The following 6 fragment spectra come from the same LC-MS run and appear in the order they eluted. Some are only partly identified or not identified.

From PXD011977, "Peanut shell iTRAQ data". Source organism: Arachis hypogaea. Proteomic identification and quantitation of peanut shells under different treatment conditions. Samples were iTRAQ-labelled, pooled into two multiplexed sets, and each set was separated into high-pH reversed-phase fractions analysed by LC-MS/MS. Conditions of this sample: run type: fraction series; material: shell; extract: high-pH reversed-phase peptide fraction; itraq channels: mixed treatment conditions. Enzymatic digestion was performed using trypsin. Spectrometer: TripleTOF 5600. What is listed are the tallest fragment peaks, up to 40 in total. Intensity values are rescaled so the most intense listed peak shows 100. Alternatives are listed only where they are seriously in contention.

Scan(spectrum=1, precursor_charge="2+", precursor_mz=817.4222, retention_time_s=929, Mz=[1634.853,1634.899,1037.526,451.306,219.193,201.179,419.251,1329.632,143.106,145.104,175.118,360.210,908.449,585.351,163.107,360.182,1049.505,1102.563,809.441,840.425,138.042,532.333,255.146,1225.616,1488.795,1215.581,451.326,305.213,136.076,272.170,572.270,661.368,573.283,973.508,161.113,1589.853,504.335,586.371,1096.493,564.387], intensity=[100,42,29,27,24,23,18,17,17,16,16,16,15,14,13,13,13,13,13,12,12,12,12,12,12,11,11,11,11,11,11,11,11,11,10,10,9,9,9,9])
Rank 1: [iTRAQ8plex]-NLEASN[Deamidated]DVTIPR [90%]
Matched peaks: 175.118 y1; 272.170 y2; 973.508 y9; 419.251 b1; 532.333 b2; 661.368 b3; 1049.505 b7; 255.146 y2-NH3; 504.335 a2; 305.213 cleaved tag

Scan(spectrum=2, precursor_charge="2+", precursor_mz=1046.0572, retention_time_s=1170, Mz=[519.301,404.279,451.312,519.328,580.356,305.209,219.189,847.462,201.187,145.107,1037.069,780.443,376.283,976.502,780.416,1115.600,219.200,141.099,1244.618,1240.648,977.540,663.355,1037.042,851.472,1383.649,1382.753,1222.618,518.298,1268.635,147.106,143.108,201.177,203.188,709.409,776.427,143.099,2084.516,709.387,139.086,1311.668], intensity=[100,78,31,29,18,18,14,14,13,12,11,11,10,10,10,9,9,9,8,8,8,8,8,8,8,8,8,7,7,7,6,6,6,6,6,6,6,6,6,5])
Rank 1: [iTRAQ8plex]-VN[Deamidated]GSLAEYTAAEEK[iTRAQ8plex] [99%]
Matched peaks: 451.312 y1; 580.356 y2; 709.409 y3; 780.443 y4; 851.472 y5; 1115.600 y7; 1244.618 y8; 404.279 b1; 519.301 b2; 663.355 b4; 776.427 b5; 847.462 b6; 976.502 b7; 1240.648 b9; 1311.668 b10; 1222.618 b9-H2O; 376.283 a1; 1037.042 precursor-H2O++; 305.209 cleaved tag

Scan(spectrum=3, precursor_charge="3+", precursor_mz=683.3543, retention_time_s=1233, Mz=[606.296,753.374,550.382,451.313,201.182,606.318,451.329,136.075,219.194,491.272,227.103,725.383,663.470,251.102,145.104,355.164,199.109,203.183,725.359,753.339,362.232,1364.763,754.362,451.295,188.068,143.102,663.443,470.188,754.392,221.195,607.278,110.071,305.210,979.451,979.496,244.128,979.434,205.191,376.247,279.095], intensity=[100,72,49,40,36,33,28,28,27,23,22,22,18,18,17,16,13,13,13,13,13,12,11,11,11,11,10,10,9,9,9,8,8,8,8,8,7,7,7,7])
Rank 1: [iTRAQ8plex]-GEDFPEQN[Deamidated]YIVK[iTRAQ8plex] [55%]; alternatively [iTRAQ8plex]-GEDFPEQNYIVK[iTRAQ8plex] picked at isotope +1 [35%]; alternatively [iTRAQ8plex]-GEDFPEQ[Deamidated]NYIVK[iTRAQ8plex] [10%]
Matched peaks, assuming the first: 451.313 y1; 550.382 y2; 663.470 y3; 362.232 b1; 491.272 b2; 606.296 b3; 753.374 b4; 979.451 b6; 227.103 internal PE; 251.102 internal N[Deamidated]Y-CO; 279.095 internal N[Deamidated]Y; 470.188 internal PEQN[Deamidated]; 136.075 Imm-Y; 305.210 cleaved tag

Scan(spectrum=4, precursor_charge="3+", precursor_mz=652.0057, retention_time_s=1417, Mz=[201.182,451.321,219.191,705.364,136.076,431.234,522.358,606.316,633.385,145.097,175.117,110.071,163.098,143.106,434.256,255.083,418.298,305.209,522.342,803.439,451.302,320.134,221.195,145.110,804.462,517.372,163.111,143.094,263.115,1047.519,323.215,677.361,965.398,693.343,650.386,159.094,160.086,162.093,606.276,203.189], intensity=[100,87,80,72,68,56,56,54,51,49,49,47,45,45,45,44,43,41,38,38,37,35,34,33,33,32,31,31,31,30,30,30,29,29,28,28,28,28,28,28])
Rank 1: [iTRAQ8plex]-EN[Deamidated]GVVADGITFDQGAR [45%]
Matched peaks: 175.117 y1; 431.234 y4; 693.343 y6; 434.256 b1; 705.364 b4; 1047.519 b8; 305.209 cleaved tag

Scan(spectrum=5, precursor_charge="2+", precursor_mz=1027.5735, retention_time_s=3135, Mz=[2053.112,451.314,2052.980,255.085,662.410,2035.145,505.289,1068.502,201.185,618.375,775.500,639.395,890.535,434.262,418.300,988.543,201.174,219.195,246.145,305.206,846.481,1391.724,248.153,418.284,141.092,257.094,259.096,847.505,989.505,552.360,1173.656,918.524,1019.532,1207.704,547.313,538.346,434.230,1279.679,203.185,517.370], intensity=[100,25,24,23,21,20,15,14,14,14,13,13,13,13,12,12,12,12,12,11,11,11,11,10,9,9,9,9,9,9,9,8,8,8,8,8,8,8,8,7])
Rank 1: [iTRAQ8plex]-EAIIDGLFDLPNK[iTRAQ8plex] picked at isotope +1 [99%]
Matched peaks: 451.314 y1; 662.410 y3; 775.500 y4; 890.535 y5; 1207.704 y8; 434.262 b1; 505.289 b2; 618.375 b3; 846.481 b5

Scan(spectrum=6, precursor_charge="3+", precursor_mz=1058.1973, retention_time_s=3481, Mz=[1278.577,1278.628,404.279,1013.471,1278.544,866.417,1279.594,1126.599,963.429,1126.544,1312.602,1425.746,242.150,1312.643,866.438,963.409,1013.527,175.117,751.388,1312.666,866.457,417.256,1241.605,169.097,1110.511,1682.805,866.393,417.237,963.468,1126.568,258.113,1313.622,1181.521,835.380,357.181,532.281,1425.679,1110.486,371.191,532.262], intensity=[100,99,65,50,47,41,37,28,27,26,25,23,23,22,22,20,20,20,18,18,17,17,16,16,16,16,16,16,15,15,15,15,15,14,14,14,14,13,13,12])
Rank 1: [iTRAQ8plex]-VTMDDFLN[Deamidated]ALQEVIPAFGASTDDLER [90%]
Matched peaks: 175.117 y1; 417.237 y3; 532.281 y4; 835.380 y7; 963.429 y9; 1110.511 y10; 1181.521 y11; 1278.577 y12; 404.279 b1; 751.388 b4; 866.417 b5; 1013.471 b6; 1126.568 b7; 1241.605 b8; 1312.643 b9; 1425.746 b10; 1682.805 b12; 169.097 internal PA; 242.150 internal LQ; 371.191 internal LQE